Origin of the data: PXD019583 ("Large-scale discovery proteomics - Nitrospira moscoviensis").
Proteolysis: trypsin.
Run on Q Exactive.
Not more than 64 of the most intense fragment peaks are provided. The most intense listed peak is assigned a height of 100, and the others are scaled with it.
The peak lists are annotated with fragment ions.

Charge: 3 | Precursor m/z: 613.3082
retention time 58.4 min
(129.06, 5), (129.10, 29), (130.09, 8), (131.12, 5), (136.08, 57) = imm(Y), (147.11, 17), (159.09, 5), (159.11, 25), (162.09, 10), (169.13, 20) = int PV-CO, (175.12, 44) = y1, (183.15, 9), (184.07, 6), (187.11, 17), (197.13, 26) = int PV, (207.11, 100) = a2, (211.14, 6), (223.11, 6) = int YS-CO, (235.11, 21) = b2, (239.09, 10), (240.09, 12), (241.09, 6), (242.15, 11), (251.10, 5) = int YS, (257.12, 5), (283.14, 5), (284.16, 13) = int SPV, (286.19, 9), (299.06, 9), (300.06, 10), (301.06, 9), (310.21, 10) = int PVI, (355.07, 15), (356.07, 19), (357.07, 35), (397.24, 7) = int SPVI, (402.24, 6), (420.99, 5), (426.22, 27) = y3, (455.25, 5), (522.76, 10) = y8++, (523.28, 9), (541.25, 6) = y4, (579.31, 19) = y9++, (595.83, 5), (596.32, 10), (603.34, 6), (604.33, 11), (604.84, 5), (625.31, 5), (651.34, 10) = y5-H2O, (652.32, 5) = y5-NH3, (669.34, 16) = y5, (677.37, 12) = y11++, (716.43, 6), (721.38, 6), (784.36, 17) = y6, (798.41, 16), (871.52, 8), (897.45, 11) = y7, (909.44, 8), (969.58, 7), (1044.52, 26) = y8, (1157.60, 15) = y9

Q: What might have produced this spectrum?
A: SFYSPVIFIDKDHNR (99%)

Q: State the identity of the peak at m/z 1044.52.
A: At m/z 1044.52 the ion is y8, which denotes the last 8 residues (FIDKDHNR), charge 1+.

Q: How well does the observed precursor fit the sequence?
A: The m/z calculates to 613.3126, so the error is -7.1 ppm.